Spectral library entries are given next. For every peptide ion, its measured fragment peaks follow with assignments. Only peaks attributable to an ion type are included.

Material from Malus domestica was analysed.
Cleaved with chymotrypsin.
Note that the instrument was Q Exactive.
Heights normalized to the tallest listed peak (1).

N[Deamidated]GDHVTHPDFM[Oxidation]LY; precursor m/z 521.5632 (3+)
mz = 1268.5109 int = 0.454 id = b11
mz = 1204.5144 int = 0.137 id = b11-CH4SO
mz = 1121.4757 int = 1.000 id = b10
mz = 1093.4797 int = 0.513 id = a10
mz = 974.4047 int = 0.833 id = b9
mz = 957.3883 int = 0.045 id = b9-NH3
mz = 762.3235 int = 0.279 id = b7
mz = 744.3124 int = 0.106 id = b7-H2O
mz = 737.3537 int = 0.019 id = y6-CH4SO
mz = 734.3330 int = 0.034 id = a7
mz = 625.2628 int = 0.057 id = b6
mz = 607.2555 int = 0.027 id = b6-H2O
mz = 552.7330 int = 0.029 id = b10-NH3++
mz = 524.2153 int = 0.088 id = b5
mz = 507.1964 int = 0.113 id = internal PDFM[Oxidation]
mz = 430.1949 int = 0.034 id = b8++
mz = 425.1476 int = 0.064 id = b4
mz = 360.1581 int = 0.082 id = internal PDF
mz = 295.1682 int = 0.051 id = y2
mz = 213.0888 int = 0.052 id = internal PD
mz = 201.1254 int = 0.040 id = internal VT
mz = 182.0831 int = 0.222 id = y1
mz = 173.1304 int = 0.019 id = internal VT-CO
mz = 136.0773 int = 0.348 id = Imm-Y
mz = 120.0820 int = 0.081 id = Imm-F
mz = 110.0717 int = 0.042 id = Imm-H
Posterior probability: 95%

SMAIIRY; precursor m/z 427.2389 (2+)
mz = 635.3926 int = 1.000 id = y5
mz = 564.3564 int = 0.261 id = y4
mz = 454.3192 int = 0.050 id = internal AIIR
mz = 451.2711 int = 0.217 id = y3
mz = 434.2454 int = 0.040 id = y3-NH3
mz = 383.2795 int = 0.012 id = internal IIR
mz = 338.1844 int = 0.039 id = y2
mz = 321.1592 int = 0.060 id = y2-NH3
mz = 298.2156 int = 0.012 id = internal AII
mz = 290.1201 int = 0.103 id = b3
mz = 219.0818 int = 0.261 id = b2
mz = 203.0867 int = 0.022 id = internal MA
mz = 191.0871 int = 0.703 id = a2
mz = 185.1304 int = 0.048 id = internal AI
mz = 182.0834 int = 0.018 id = y1
mz = 175.0917 int = 0.024 id = internal MA-CO
mz = 157.1352 int = 0.070 id = internal AI-CO
mz = 136.0772 int = 0.030 id = Imm-Y
mz = 104.0542 int = 0.071 id = Imm-M
mz = 86.0981 int = 0.344 id = Imm-L/I
mz = 60.0454 int = 0.055 id = a1
Posterior probability: 99%

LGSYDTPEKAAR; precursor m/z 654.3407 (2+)
mz = 1307.6729 int = 0.860 id = p
mz = 1194.5828 int = 0.596 id = y11
mz = 1176.5773 int = 0.161 id = y11-H2O
mz = 1137.5674 int = 0.392 id = y10
mz = 1119.5659 int = 0.096 id = y10-H2O
mz = 1050.5349 int = 0.362 id = y9
mz = 1032.5165 int = 0.067 id = y9-H2O
mz = 887.4683 int = 0.569 id = y8
mz = 869.4541 int = 0.058 id = y8-H2O
mz = 772.4391 int = 0.642 id = y7
mz = 755.4138 int = 0.016 id = y7-NH3
mz = 754.4221 int = 0.034 id = y7-H2O
mz = 671.3915 int = 1.000 id = y6
mz = 619.2786 int = 0.022 id = b6-H2O
mz = 574.3407 int = 0.034 id = y5
mz = 536.2395 int = 0.047 id = b5
mz = 518.2292 int = 0.027 id = b5-H2O
mz = 467.1833 int = 0.015 id = internal SYDT
mz = 445.2935 int = 0.117 id = y4
mz = 435.2326 int = 0.025 id = y8-H2O++
mz = 423.1547 int = 0.061 id = internal GSYD
mz = 403.2025 int = 0.014 id = b4-H2O
mz = 366.1335 int = 0.062 id = internal SYD
mz = 355.2011 int = 0.028 id = internal PEK
mz = 317.1960 int = 0.067 id = y3
mz = 279.1003 int = 0.064 id = internal YD
mz = 258.1476 int = 0.149 id = b3
mz = 251.1058 int = 0.041 id = internal SY
mz = 246.1590 int = 0.030 id = y2
mz = 240.1368 int = 0.066 id = b3-H2O
mz = 230.1518 int = 0.013 id = a3
mz = 223.1098 int = 0.102 id = internal SY-CO
mz = 217.0842 int = 0.027 id = internal DT
mz = 175.1209 int = 0.080 id = y1
mz = 171.1149 int = 0.151 id = b2
mz = 145.0621 int = 0.025 id = internal GS
mz = 136.0771 int = 0.172 id = Imm-Y
Posterior probability: 99%